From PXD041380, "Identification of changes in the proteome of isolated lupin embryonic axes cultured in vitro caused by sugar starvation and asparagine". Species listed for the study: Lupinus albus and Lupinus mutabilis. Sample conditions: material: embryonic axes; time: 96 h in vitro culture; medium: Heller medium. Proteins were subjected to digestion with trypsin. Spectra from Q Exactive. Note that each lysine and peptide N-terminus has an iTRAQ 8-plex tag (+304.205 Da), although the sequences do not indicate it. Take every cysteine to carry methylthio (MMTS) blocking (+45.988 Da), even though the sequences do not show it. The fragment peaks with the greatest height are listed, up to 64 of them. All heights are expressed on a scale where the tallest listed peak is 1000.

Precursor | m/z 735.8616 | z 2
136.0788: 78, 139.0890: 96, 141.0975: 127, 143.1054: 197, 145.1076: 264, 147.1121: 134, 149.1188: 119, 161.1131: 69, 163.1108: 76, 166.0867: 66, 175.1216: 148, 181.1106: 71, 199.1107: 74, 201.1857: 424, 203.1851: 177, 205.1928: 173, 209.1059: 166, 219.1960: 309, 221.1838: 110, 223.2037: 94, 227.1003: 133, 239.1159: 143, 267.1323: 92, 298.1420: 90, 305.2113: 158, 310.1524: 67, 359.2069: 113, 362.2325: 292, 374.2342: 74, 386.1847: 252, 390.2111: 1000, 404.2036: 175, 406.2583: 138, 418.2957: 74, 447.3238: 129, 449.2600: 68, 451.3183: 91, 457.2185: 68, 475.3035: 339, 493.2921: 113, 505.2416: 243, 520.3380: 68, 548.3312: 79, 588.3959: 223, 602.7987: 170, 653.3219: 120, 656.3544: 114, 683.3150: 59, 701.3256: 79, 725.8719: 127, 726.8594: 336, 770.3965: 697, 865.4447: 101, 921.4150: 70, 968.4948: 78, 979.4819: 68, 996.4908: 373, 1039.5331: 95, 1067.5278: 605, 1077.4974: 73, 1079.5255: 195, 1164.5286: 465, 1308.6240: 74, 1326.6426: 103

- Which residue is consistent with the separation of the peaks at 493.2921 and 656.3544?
  The interval measures 163.0623 and matches tyrosine (Y), residue mass 163.0633.

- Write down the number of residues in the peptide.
  The peptide is 10 residues long.

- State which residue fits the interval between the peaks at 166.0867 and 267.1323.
  gap=101.0456; residue=threonine (T); residue mass=101.0477

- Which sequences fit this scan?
  TSYNPEAHTF [99%]

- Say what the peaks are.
  y1 (166.09); y2 (267.13); cleaved tag (305.21); internal AHT (310.15); y3-H2O (386.18); b1 (406.26); y4-H2O (457.22); b2 (493.29); b8^2+ (602.80); b9^2+ (653.32); b3 (656.35); y6-H2O (683.32); y6 (701.33); prec-H2O^2+ (726.86); b4 (770.40); a6 (968.49); b6 (996.49); a7 (1039.53); b7 (1067.53)

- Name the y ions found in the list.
  y1, y2 and y6.

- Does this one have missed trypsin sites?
  Count: 0.